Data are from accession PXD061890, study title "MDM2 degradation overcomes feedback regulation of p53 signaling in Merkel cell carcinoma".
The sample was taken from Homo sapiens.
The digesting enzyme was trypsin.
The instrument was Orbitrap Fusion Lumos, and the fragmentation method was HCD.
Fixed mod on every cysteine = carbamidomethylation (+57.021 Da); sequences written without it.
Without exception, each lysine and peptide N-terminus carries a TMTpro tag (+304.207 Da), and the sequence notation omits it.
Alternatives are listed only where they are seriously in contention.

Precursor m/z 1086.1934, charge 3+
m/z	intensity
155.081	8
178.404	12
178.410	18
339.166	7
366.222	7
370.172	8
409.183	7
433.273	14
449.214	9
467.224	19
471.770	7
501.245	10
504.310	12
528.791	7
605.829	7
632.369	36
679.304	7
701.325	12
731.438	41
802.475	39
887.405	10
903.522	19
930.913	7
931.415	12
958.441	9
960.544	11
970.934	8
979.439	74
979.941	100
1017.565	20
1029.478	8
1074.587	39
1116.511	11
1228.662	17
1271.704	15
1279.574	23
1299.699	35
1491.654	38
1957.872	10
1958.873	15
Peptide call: QAQVATGGGPGAPPGSQPDYSAAWAEYYR
Reliability: 0.99
Mods: only the fixed ones
Chemical formula: C139[13C]7H211N37[15N]2O46
Monoisotopic mass: 3255.5546 Da
Precursor mass error: +1.2 ppm
Share of listed intensity explained: 89%
Cleavages seen: 20 of 28
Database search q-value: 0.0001
Protein's organism: Homo sapiens
Order taken from the database: P10-G11, P14-Q17, P18-D19, A25-E26, Y27-R29
Annotation:
155.081 → int. GP
339.166 → int. PPGS
370.172 → int. PGSQ
433.273 → b1+
467.224 → int. PPGSQ
501.245 → y3+
504.310 → b2+
632.369 → b3+
701.325 → y5+
731.438 → b4+
802.475 → b5+
887.405 → y6+
903.522 → b6+
930.913 → y16++
931.415 → y16++ iso1
958.441 → y7+
960.544 → b7+
970.934 → y17-NH3++
979.439 → y17++
979.941 → y17++ iso1
1017.565 → b8+
1029.478 → y8+
1074.587 → b9+
1116.511 → y9+
1228.662 → b11+
1271.704 → a12+
1279.574 → y10+
1299.699 → b12+
1491.654 → y12+
1957.872 → y17+
1958.873 → y17+ iso1